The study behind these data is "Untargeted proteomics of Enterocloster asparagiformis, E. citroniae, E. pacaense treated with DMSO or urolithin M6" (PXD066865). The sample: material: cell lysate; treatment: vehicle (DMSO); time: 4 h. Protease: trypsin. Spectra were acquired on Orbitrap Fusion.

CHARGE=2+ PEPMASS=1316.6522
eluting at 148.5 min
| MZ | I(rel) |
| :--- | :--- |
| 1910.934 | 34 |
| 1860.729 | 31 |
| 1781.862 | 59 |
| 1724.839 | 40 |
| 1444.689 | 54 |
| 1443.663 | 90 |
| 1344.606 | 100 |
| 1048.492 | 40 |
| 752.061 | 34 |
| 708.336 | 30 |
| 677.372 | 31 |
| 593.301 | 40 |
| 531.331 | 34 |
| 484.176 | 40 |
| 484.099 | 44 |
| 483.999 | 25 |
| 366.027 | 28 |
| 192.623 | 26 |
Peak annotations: y5+ at 593.301; y6+ +D at 708.336; y12+ at 1344.606; y13+ +V at 1443.663; y16+ +PAI at 1724.839; y17+ +G at 1781.862; y18+ +E at 1910.934
Candidate peptides:
* AFLGGLYEGPAIVGSSLEYDSIMSR [90%]
Mods: none
Molecular formula: C118H182N28O38S
Calculated mass: 2631.2891 Da
Precursor error: +0.3 ppm
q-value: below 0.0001